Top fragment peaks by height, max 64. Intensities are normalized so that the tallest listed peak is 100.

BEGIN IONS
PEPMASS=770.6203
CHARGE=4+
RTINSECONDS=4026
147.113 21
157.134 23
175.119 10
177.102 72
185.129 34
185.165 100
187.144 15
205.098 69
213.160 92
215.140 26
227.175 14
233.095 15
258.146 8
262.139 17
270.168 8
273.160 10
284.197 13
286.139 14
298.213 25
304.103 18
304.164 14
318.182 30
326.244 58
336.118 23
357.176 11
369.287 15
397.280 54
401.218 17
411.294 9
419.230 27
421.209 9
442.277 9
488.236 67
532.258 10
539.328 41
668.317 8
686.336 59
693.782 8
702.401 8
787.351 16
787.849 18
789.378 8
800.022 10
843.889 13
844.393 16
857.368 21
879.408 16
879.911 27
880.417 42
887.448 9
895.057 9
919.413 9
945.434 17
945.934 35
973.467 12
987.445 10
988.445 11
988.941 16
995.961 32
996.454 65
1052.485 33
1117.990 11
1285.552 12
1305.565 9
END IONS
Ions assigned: 147.113 y1 +K, 789.378 y14^2, 988.445 y17^2 +TC[Carbamidomethyl]H, 1052.485 y19^2 +GA, 1117.990 y20^2 +M, 800.022 y21^3 +Y, 1285.552 y23^2 +GD, 857.368 y23^3, 895.057 y24^3 +L, 213.160 b2 +VI, 326.244 b3 +L, 397.280 b4 +A, 258.146 y2-17, 887.448 y7-17, 185.165 a2, 369.287 a4, 286.139 internal-LGD, 298.213 internal-ILA, 336.118 internal-GDY, 357.176 internal-ALGD, 411.294 internal-ILAL, 988.941 y17^2 M+1
Proposed sequence: VILALGDYMGATC[Carbamidomethyl]HAC[Carbamidomethyl]IGGTNVRNEMQK
Probability: 90%
Alternatives: none close
Molecular formula: C128H211N39O41S4 | Theoretical neutral mass: 3078.4508 Da | Precursor error: +0.4 ppm | Share of listed intensity explained: 37% | Bond coverage: 10 of 27 | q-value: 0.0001 | Protein: Eukaryotic initiation factor 4A-II (EIF4A2, Q3SZ65) | Protein positions: 120-147 | Taxon: Bos taurus | Precursor neutral mass: 3078.452 Da | Order not fixed by the main ion series: V1-I2, G6-D7, G10-A11, T12-H14, A15-Q27
Probably mixed in: GFITMALNSC[Carbamidomethyl]HTSSLPTPEDK/3 at m/z 769.37, with 205.098 b2, 262.139 y2, 318.182 b3, 419.230 b4, 488.236 y4, 686.336 y6

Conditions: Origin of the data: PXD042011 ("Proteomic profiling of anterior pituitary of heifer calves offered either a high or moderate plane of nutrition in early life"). The sample originates from Bos taurus. Conditions of this sample: material: anterior pituitary; time: 21 weeks of age. Peptides were produced with trypsin as the protease. The peptide ions were fragmented by HCD; the mass spectrometer was Q Exactive HF.